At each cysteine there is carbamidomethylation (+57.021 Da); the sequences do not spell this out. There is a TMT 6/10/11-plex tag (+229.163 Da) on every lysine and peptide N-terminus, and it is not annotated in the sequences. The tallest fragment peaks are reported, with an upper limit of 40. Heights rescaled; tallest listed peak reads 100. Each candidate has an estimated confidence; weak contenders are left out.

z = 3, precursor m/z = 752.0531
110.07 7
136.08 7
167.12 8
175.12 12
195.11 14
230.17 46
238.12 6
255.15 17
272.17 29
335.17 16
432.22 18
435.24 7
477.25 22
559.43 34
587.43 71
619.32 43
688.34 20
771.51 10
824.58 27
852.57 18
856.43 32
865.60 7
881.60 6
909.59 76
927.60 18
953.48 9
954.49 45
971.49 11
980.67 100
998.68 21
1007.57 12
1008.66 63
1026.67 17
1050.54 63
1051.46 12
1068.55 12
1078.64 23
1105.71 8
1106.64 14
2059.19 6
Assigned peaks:
- immonium Y, 136.08
- int(PP-CO), 167.12
- y1, 175.12
- int(PP), 195.11
- tag ion, 230.17
- y2-NH3, 255.15
- y2, 272.17
- y3, 435.24
- y9-H3PO4(2+), 477.25
- a1, 559.43
- b1, 587.43
- y5, 619.32
- y6-H3PO4, 688.34
- b4-H3PO4, 852.57
- y8-H3PO4, 856.43
- b5-H3PO4, 909.59
- y9-H3PO4, 953.48
- b5, 1007.57
- b6-H3PO4, 1008.66
- y10-H3PO4, 1050.54
- y9, 1051.46
- a6, 1078.64
- b7-H3PO4, 1105.71
- b6, 1106.64
Best hit: KPS[+79.9663]VGVPPPAS[+79.9663]PSYPR 99%
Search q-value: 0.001; Protein match: NHS-like protein 3 (NHSL3, Q9P206); Residues: 969-984; Precursor neutral mass: 2253.137 Da

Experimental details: Origin (species): Homo sapiens. Conditions of this sample: strain: iPSC line with NKX2-1 GFP and SFTPC tdTomato reporters; material: iPSC-derived alveolar epithelial type 2 cells; genotype: doxycycline-inducible KRAS G12D in AAVS1; extract: phosphopeptide enrichment; tmt mix: doxycycline vs vehicle. Cleaved with trypsin. The instrument in this experiment was Q Exactive HF-X. Where isotope peaks gave a fragment's charge, it was converted to its singly charged m/z.